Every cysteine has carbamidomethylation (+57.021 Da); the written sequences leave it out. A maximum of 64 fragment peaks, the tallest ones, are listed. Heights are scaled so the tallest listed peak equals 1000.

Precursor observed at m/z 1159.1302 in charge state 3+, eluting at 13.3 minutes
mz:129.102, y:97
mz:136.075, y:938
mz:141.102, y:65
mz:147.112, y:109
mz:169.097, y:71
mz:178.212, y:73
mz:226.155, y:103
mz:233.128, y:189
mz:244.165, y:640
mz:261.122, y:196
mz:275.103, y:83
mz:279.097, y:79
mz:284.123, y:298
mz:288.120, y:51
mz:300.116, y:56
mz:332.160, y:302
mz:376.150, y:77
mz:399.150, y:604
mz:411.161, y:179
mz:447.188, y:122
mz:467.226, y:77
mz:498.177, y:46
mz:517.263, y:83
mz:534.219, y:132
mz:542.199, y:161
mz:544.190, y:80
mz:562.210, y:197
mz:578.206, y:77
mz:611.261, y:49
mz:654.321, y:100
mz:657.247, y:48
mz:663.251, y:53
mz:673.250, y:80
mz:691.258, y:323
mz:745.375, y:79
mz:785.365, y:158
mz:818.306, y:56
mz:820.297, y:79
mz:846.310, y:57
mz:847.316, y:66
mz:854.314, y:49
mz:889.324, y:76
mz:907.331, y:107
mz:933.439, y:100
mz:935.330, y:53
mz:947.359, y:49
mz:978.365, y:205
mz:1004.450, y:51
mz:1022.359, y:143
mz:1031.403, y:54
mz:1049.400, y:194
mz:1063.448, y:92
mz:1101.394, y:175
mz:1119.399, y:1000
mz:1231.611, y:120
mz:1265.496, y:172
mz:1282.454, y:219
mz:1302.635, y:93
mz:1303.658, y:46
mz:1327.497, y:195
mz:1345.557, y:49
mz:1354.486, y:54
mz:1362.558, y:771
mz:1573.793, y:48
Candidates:
  [+42.0106]-SYPADDYESEAAYDPYAYPSDYDMHTGDPK	90%
PTMs: acetylation on the N-terminus
Elemental formula: C154H203N33O58S
Mass error: +0.5 ppm
Intensity explained: 56%
Bond coverage: 10 of 29
Precursor neutral mass: 3474.369 Da
Order taken from the database: S1-D6, E8-Y18, S20-D21, Y22-D23, T26-D28
Fragment ions: 129.102 y1-H2O | 136.075 immonium Y | 147.112 y1 | 226.155 y2-H2O | 244.165 y2 | 275.103 b2-H2O | 284.123 int(PAD) | 288.120 int(SEA) | 300.116 int(PSD) | 332.160 int(YPA) | 376.150 int(YDP) | 399.150 int(PADD) | 411.161 int(HTGD) | 447.188 int(YPAD) | 517.263 y5 | 562.210 int(PADDY) | 578.206 int(PSDYD) | 654.321 y6 | 673.250 b6-H2O | 691.258 b6 | 785.365 y7 | 854.314 b7 | 1063.448 y9 | 1265.496 y11 | 1345.557 y12-NH3 | 1362.558 y12

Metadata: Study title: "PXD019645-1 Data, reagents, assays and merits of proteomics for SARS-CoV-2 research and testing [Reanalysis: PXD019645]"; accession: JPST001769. The enzyme used for digestion was trypsin. The instrument in this experiment was Orbitrap Fusion Lumos.